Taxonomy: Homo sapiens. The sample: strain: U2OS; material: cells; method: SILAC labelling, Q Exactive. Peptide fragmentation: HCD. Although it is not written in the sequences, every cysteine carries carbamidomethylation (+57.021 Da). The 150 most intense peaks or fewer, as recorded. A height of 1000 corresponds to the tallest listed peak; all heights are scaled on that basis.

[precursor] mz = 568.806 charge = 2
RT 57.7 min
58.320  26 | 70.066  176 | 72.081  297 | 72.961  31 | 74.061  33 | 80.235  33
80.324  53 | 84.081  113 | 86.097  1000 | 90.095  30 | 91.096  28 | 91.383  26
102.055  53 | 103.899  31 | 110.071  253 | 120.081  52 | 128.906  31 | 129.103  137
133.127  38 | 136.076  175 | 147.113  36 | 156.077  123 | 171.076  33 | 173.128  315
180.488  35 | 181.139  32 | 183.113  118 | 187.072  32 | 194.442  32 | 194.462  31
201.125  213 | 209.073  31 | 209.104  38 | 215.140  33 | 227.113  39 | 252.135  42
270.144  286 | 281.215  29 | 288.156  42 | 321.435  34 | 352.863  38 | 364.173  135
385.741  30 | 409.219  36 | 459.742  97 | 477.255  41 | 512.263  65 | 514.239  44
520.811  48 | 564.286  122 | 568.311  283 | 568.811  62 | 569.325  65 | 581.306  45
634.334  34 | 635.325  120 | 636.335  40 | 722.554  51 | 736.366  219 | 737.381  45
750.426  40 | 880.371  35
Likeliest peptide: ISSLTASLHAH
Match probability: 99%
PTMs: none; Chemical formula: C49H81N15O16; Calculated mass: 1135.5986 Da; Backbone bonds with an ion: 10 of 10; Protein match: Nucleolar protein 12 (NOL12, Q9UGY1); Residues: 161-171; Taxon: Homo sapiens; Stretches of unproven order: none
Labelled peaks:
86.097	immonium L/I
173.128	a2
270.144	b3-H2O
110.071	immonium H
736.366	y7
201.125	b2
364.173	y3
156.077	y1
564.286	y5
635.325	y6
183.113	b2-H2O
459.742	y9-H2O²⁺
512.263	y10²⁺
288.156	b3
477.255	y4
227.113	y2
209.104	y2-H2O
409.219	internal-ASLH
74.061	immonium T
215.140	internal-LT